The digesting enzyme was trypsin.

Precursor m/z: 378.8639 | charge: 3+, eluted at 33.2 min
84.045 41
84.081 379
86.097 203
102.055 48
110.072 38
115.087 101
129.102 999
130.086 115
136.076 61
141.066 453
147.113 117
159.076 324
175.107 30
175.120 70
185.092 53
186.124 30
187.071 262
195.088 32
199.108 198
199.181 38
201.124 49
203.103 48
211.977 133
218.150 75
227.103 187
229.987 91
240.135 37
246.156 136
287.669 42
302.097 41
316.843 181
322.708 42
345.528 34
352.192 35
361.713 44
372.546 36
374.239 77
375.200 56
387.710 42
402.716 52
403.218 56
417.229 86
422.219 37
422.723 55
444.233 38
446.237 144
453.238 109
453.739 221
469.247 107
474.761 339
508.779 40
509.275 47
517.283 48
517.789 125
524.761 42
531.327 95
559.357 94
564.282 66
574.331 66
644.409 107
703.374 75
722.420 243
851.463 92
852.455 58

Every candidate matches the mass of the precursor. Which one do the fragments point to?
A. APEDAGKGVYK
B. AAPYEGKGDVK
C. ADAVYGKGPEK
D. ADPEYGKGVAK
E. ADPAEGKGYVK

Result: D, ADPEYGKGVAK.

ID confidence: 99%
Fragment ions: [(84.05, "E-H2O immonium"), (84.08, "K-NH3 immonium"), (102.06, "E immonium"), (129.10, "y1-H2O"), (130.09, "y1-NH3"), (136.08, "Y immonium"), (147.11, "y1"), (159.08, "a2"), (187.07, "b2"), (201.12, "y2-NH3"), (218.15, "y2"), (316.84, "y9³⁺"), (361.71, "y7²⁺"), (374.24, "y4"), (417.23, "y8-H2O²⁺"), (474.76, "y9²⁺"), (559.36, "y6"), (722.42, "y7"), (851.46, "y8")]
Likely also present: VKTTEKAEAR, charge 3, m/z 378.21; its peaks: y1 175.12, y2 246.16, y3 375.20, y4 446.24, y5 574.33, y6 703.37